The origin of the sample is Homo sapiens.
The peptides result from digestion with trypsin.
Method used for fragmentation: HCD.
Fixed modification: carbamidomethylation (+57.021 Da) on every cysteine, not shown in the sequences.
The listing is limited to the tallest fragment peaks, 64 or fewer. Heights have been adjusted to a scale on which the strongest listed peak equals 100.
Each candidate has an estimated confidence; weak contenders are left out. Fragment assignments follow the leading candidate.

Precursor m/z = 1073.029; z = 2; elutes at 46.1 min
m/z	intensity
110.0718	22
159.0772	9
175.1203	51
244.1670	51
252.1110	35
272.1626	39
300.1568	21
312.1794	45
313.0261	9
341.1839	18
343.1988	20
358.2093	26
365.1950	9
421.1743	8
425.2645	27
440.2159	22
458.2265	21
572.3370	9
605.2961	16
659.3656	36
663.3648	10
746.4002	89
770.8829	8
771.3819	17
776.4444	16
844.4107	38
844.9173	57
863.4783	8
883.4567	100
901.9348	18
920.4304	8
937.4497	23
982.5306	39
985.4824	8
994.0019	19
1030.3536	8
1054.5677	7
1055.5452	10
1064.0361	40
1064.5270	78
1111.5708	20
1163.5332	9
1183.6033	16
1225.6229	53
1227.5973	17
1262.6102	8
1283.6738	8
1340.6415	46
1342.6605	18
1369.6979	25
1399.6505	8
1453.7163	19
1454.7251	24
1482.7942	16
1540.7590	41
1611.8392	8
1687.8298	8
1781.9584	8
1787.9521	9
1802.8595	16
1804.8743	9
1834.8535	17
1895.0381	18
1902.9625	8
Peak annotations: y1 (175.1203); y2 (312.1794); y3 (425.2645); y4 (572.3370); y5 (659.3656); y6 (746.4002); y7 (883.4567); y8 (982.5306); y9 (1111.5708); y10 (1225.6229); y11 (1340.6415); y12 (1453.7163); y13 (1540.7590); y13^2+ (770.8829); y14 (1687.8298); y14^2+ (844.4107); y15 (1802.8595); y15^2+ (901.9348); y16^2+ (937.4497); y17^2+ (994.0019); b2 (159.0772); b3 (272.1626); b4 (343.1988); b5 (458.2265); b6 (605.2961); b9 (920.4304); b11 (1163.5332); b12 (1262.6102); b13 (1399.6505); y17-NH3^2+ (985.4824); b5-H2O (440.2159); a3 (244.1670); parent-H2O^2+ (1064.0361); parent-NH3^2+ (1064.5270); LAD internal (300.1568); ADFS internal (421.1743); imm. H (110.0718); y14^2+ isotope (844.9173); y12 isotope (1454.7251)
Rank 1: SALADFSLDNEVHSSFIHR, secure
Monoisotopic mass: 2144.0287 Da
Bonds covered: 17 of 18
Protein: Bone morphogenetic protein 7 (BMP7, P18075)
Residues: 26-44
Protein's organism: Homo sapiens
Observed mass: 2144.043 Da